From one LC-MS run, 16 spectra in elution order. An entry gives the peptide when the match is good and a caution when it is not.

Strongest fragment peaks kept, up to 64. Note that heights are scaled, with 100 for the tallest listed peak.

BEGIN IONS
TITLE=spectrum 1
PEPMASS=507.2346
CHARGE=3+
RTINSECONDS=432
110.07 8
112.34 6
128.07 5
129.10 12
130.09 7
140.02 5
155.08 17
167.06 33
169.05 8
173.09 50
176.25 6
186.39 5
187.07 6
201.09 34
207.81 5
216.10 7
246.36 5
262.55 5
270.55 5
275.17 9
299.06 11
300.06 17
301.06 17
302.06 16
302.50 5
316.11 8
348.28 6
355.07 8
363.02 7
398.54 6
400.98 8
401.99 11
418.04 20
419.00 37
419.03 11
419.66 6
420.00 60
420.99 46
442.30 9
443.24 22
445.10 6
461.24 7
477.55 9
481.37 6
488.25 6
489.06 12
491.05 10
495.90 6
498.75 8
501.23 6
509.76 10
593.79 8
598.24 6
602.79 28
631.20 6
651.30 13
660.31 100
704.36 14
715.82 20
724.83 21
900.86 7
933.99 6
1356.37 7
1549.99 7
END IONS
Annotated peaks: y_3 275.17; y_5 461.24; y_7 704.36; y_10++ 509.76; y_12++ 602.79; y_13++ 660.31; y_14++ 724.83; b_2 201.09; b_3 316.11; y_1-H2O 129.10; y_1-NH3 130.09; y_12-H2O++ 593.79; y_13-H2O++ 651.30; y_14-H2O++ 715.82; a_2 173.09; precursor-H2O+++ 501.23
Likeliest peptide: AEDADGEKKDGEAGK
Probability correct: 95%
Also possible: n/a
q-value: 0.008
Organism: Drosophila melanogaster

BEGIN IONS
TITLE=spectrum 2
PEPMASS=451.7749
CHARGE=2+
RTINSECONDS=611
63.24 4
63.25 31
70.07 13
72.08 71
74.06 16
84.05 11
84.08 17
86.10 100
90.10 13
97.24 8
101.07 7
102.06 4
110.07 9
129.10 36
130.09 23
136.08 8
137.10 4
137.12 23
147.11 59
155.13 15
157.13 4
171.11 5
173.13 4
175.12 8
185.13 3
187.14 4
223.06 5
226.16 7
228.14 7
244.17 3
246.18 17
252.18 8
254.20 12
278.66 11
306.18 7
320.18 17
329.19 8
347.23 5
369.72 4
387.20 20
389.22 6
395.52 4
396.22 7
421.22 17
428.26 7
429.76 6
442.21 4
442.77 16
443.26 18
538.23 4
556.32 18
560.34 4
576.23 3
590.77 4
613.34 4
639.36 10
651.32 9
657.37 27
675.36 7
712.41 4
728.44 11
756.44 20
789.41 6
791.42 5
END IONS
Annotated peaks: y_1 147.11; y_2 246.18; y_3 347.23; b_4 428.26; b_5 556.32; b_5++ 278.66; b_6 657.37; b_7 756.44; y_1-H2O 129.10; y_1-NH3 130.09; b_6-H2O 639.36; b_6-H2O++ 320.18; b_7-H2O++ 369.72; a_7 728.44; precursor-H2O++ 442.77; precursor-NH3++ 443.26; int. VQ 228.14; imm V 72.08; imm T 74.06; imm Q-NH3 84.05; imm K-NH3 84.08; imm Q 101.07
Likeliest peptide: RATVQTVK
Probability correct: 85%
Also possible: none of these 15%
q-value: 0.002
Organism: Drosophila melanogaster

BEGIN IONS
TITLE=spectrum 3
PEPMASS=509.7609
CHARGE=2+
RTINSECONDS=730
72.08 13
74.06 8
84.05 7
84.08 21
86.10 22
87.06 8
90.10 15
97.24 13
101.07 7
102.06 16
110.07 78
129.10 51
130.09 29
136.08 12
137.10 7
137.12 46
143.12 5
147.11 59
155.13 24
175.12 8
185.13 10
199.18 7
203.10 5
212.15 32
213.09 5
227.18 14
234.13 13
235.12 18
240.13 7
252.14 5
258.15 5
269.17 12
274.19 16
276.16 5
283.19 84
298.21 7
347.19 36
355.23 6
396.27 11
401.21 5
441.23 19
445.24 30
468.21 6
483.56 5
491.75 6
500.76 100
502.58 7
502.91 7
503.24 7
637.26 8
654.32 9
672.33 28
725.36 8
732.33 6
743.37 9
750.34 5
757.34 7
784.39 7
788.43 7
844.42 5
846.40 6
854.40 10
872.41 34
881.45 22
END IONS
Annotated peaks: y_1 147.11; y_2 276.16; y_3 347.19; y_7 788.43; y_8++ 445.24; b_6 672.33; b_7 743.37; b_8 872.41; y_1-H2O 129.10; y_1-NH3 130.09; y_2-H2O 258.15; b_2-H2O 213.09; b_6-H2O 654.32; b_7-H2O 725.36; b_8-H2O 854.40; a_1 102.06; a_2 203.10; a_8 844.42; precursor-H2O++ 500.76; imm T 74.06; imm E-H2O 84.05; imm K-NH3 84.08; imm L/I 86.10
Likeliest peptide: ETGRLDAEK
Probability correct: 90%
Also possible: n/a
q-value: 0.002
Organism: Drosophila melanogaster

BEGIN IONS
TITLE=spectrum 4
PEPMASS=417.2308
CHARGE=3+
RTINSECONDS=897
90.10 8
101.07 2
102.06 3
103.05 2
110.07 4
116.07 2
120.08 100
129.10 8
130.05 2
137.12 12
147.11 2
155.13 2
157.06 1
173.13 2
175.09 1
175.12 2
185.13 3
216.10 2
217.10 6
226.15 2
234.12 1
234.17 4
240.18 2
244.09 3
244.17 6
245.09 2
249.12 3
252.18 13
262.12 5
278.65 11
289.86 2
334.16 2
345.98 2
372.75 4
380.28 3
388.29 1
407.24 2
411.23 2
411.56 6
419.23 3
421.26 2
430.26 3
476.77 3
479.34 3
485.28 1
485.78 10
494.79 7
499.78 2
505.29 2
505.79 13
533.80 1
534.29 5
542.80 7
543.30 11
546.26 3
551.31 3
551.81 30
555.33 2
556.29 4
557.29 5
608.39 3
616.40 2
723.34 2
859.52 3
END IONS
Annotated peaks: nothing assigned
Likeliest peptide: no confident match

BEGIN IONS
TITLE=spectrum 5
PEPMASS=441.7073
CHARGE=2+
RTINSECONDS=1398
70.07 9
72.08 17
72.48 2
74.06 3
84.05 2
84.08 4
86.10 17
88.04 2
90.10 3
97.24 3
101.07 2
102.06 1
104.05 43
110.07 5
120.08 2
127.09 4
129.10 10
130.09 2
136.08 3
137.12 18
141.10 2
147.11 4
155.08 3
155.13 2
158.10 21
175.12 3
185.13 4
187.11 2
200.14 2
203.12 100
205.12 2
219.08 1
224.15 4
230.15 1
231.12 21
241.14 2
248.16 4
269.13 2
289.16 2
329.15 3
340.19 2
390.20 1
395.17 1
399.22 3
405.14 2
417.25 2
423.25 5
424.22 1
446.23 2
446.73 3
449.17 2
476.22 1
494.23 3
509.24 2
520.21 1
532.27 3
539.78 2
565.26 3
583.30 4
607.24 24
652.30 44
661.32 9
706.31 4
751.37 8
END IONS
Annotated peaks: nothing assigned
Likeliest peptide: not identified

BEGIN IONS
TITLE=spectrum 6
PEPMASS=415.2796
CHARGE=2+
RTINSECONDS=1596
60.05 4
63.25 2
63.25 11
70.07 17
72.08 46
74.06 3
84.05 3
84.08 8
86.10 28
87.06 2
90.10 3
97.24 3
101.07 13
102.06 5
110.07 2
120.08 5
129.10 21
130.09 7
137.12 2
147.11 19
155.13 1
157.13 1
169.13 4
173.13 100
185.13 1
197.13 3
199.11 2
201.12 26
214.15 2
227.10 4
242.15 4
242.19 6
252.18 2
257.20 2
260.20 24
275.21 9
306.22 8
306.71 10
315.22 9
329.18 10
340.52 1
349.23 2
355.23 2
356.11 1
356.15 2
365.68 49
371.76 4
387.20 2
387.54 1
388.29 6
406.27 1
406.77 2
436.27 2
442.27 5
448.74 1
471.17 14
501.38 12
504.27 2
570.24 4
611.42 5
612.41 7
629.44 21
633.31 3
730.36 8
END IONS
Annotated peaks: y_1 147.11; y_2 275.21; y_3 388.29; y_4 501.38; y_5 629.44; y_5++ 315.22; y_6++ 371.76; b_2 201.12; b_3 329.18; b_4 442.27; y_1-H2O 129.10; y_1-NH3 130.09; y_2-H2O 257.20; y_5-NH3 612.41; y_5-NH3++ 306.71; a_1 60.05; a_2 173.13; precursor-H2O++ 406.27; precursor-NH3++ 406.77; int. IQ-CO 214.15; int. IQ 242.15; int. IK 242.19; int. IQI 355.23; imm Q-NH3 84.05; imm K-NH3 84.08; imm L/I 86.10; imm Q 101.07
Likeliest peptide: SIQIIKK
Probability correct: 95%
Also possible: n/a
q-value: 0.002
Likely also present: VPEEDLK/2 at m/z 415.22, with b_2 197.13; y_2 260.20; y_4 504.27; b_5 570.24; y_5 633.31; y_6 730.36

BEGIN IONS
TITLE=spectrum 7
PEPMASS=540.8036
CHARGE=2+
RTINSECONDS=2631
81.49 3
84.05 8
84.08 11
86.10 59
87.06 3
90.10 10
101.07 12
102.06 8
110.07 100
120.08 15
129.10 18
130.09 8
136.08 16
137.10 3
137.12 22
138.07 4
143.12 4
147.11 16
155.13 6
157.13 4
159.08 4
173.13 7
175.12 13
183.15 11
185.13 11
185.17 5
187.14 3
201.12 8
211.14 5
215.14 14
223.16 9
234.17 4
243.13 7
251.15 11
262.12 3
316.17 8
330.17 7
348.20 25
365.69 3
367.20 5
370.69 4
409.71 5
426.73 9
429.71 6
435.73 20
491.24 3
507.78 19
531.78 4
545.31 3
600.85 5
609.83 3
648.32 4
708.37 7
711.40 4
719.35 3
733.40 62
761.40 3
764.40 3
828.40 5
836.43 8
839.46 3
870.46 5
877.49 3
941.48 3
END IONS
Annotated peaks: nothing assigned
Likeliest peptide: no reliable match

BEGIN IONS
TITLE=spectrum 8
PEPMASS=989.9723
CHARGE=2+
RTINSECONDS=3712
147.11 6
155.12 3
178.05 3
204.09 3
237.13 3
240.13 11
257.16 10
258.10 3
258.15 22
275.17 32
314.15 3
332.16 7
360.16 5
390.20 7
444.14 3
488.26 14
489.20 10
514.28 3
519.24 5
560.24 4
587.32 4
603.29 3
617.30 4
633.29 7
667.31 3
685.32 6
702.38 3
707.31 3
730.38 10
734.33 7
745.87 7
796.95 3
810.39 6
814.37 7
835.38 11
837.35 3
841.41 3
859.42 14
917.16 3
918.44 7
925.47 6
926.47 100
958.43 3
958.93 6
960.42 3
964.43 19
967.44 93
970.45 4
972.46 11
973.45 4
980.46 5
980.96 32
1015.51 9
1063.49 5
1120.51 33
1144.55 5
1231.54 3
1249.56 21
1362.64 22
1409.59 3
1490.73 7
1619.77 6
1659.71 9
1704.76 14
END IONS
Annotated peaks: nothing assigned
Likeliest peptide: no peptide assigned

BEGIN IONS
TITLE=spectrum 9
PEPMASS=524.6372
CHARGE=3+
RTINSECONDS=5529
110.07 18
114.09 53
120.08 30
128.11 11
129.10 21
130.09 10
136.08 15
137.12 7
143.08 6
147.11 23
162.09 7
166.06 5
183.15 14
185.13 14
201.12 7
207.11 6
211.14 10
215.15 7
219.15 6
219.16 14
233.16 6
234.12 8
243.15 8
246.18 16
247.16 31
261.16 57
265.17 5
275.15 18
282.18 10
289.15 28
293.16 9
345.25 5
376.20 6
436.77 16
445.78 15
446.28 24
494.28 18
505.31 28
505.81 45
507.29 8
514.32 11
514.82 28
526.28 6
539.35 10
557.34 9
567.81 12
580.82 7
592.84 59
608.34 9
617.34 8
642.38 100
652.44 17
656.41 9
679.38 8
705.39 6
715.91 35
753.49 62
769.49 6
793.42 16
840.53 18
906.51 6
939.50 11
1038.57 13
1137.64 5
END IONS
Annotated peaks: nothing assigned
Likeliest peptide: unassigned

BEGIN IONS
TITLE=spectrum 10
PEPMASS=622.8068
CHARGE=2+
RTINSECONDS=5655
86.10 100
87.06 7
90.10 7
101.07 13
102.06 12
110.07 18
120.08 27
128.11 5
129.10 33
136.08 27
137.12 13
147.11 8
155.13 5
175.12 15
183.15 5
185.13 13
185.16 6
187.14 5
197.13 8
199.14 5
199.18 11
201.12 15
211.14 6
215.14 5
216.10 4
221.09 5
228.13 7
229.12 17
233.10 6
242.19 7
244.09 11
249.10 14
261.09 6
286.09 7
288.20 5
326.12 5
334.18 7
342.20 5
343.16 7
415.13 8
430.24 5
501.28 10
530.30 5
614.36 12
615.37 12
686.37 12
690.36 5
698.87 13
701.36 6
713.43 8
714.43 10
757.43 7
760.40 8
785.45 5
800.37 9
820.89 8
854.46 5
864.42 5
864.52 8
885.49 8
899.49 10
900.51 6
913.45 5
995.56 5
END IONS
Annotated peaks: nothing assigned
Likeliest peptide: unidentified

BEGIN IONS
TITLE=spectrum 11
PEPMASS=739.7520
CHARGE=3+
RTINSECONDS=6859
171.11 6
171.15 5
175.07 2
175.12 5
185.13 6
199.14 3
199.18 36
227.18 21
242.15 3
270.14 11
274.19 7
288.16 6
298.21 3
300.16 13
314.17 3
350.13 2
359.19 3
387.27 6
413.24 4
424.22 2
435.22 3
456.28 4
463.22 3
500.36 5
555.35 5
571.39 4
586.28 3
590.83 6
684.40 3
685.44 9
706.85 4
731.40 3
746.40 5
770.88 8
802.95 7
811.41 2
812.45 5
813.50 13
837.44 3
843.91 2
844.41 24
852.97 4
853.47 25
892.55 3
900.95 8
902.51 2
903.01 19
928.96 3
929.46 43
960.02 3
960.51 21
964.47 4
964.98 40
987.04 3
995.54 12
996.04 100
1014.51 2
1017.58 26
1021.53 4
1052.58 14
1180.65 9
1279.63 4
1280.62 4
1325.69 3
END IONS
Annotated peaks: nothing assigned
Likeliest peptide: unknown
Seems to contain ions of: LGEYGFQNALIVR/2 at m/z 740.40, with b_2 171.11; y_1 175.12; y_2 274.19; b_3 300.16; y_3 387.27; b_4 463.22; y_4 500.36; y_5 571.39; y_6 685.44; y_7 813.50; y_9 1017.58; y_10 1180.65

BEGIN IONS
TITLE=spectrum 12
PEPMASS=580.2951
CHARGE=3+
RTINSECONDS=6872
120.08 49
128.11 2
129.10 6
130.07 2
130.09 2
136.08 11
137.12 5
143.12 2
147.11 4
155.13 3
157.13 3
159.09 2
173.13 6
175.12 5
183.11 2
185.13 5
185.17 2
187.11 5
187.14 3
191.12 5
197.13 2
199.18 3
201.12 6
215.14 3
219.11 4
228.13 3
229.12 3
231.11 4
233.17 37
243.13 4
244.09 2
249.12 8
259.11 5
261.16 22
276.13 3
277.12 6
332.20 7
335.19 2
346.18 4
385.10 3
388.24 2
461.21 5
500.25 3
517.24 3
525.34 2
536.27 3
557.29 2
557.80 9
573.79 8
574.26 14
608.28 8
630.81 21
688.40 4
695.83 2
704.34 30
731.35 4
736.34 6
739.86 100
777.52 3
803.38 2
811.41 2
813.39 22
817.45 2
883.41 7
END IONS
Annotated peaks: y_1 175.12; y_3 388.24; y_8++ 517.24; y_9++ 574.26; y_10++ 630.81; y_11++ 704.34; y_12++ 739.86; y_13++ 813.39; b_2 261.16; b_3 332.20; y_11-NH3++ 695.83; y_12-NH3++ 731.35; a_2 233.17; int. FA-CO 191.12; int. FA 219.11; int. LN 228.13; imm F 120.08; imm W 159.09
Likeliest peptide: LFAFLNSNWEERGR
Probability correct: 99%
Also possible: n/a
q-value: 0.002
Organism: Drosophila melanogaster

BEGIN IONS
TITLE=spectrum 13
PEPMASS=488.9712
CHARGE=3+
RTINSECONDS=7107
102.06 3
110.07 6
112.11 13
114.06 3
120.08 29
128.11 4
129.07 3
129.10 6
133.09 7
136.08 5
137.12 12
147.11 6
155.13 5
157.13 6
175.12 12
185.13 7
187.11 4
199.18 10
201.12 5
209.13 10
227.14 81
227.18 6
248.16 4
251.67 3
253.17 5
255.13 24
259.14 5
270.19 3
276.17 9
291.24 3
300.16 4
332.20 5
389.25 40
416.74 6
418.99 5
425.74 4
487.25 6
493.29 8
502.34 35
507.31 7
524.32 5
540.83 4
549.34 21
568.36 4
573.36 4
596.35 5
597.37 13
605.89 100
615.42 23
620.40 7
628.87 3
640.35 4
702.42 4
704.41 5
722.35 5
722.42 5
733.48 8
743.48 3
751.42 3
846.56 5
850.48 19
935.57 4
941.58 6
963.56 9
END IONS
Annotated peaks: nothing assigned
Likeliest peptide: none found

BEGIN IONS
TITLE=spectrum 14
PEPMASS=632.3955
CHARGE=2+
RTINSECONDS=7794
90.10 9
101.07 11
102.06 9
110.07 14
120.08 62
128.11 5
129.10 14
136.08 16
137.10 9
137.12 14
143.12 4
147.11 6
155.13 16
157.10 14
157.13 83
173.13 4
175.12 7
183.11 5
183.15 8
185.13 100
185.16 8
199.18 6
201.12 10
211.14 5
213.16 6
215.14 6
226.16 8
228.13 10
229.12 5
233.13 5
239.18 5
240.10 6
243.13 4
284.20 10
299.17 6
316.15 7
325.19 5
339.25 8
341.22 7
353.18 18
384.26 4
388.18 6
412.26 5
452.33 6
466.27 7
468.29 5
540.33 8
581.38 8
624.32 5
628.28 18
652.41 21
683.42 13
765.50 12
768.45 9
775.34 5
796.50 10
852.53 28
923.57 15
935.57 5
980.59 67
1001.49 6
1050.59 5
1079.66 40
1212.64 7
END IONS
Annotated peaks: nothing assigned
Likeliest peptide: no confident match

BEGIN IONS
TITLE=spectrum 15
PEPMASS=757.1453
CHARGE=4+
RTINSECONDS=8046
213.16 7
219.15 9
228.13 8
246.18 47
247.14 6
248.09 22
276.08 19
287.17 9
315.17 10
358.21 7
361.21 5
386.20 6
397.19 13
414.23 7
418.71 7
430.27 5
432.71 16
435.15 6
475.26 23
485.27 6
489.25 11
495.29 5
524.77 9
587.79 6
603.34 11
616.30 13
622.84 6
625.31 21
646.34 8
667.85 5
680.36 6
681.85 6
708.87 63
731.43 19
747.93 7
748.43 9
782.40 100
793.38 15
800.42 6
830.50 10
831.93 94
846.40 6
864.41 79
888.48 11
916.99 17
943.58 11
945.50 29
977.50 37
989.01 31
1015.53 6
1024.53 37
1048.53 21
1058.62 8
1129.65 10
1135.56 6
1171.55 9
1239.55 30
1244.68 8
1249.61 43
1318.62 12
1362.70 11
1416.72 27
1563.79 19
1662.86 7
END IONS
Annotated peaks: nothing assigned
Likeliest peptide: unassigned

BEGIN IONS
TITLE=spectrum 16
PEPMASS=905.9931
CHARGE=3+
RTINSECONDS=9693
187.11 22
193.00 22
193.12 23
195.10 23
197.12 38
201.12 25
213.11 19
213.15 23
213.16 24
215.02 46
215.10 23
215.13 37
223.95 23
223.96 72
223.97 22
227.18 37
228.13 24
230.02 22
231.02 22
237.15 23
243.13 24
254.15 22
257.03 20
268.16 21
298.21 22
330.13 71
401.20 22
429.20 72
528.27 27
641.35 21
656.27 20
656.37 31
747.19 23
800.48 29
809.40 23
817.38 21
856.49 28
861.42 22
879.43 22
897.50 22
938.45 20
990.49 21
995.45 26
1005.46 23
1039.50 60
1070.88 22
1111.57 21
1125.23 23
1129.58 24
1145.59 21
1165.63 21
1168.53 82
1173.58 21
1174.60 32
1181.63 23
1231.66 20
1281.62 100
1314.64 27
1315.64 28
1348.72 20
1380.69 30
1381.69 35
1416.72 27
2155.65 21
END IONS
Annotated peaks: nothing assigned
Likeliest peptide: no confident match

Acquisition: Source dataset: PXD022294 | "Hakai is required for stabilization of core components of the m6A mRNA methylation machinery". Sample source (organism): Drosophila melanogaster. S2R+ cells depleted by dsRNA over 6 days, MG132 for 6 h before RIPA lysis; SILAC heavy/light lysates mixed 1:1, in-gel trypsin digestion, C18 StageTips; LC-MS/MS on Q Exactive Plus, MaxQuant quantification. Sample details: strain: S2R+; material: cells; silac mix: Hakai knockdown (heavy) vs lacZ control knockdown (light), forward. Protease used: trypsin. Acquisition details: instrument Q Exactive Plus, fragmentation HCD.